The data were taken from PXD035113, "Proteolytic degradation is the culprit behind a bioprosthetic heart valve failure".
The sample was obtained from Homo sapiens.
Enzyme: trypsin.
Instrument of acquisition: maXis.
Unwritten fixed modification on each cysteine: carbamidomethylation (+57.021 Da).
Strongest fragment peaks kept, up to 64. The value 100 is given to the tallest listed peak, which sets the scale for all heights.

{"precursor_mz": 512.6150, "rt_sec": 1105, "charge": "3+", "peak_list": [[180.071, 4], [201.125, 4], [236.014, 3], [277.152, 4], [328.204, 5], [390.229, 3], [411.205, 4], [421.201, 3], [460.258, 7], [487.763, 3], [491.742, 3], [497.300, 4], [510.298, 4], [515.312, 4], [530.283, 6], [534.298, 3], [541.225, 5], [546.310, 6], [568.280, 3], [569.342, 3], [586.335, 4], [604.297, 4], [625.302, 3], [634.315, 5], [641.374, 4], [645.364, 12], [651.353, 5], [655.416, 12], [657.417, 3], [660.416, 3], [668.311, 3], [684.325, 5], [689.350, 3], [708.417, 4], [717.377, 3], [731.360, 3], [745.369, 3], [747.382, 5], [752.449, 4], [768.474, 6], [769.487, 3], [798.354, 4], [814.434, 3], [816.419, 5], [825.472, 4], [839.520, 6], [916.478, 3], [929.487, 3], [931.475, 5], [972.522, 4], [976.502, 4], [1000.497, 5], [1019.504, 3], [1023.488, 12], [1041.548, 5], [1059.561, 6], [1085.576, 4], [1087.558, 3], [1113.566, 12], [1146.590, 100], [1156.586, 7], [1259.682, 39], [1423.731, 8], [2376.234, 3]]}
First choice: IYISGM[+31.9898]APRPSLAK [highly likely]
Precursor error: +3.5 ppm
Matched intensity: 43%
Backbone bonds with an ion: 7 of 13
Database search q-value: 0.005
Protein: Vitronectin (VTN, P04004)
Taxon: Homo sapiens
Measured neutral mass: 1534.823 Da
Order not fixed by the main ion series: I1-Y2, P8-R9, P10-K14
Fragment assignments:
| m/z | ion |
|---|---|
| 515.312 | y5 |
| 768.474 | y7 +PR |
| 839.520 | y8 +A |
| 1059.561 | y10 +GM[+31.9898] |
| 530.283 | y10²⁺ |
| 1146.590 | y11 +S |
| 1259.682 | y12 +I |
| 277.152 | b2 +IY |
| 534.298 | b5 +ISG |
| 201.125 | y2-NH3 |
| 497.300 | y5-H2O |
| 1041.548 | y10-H2O |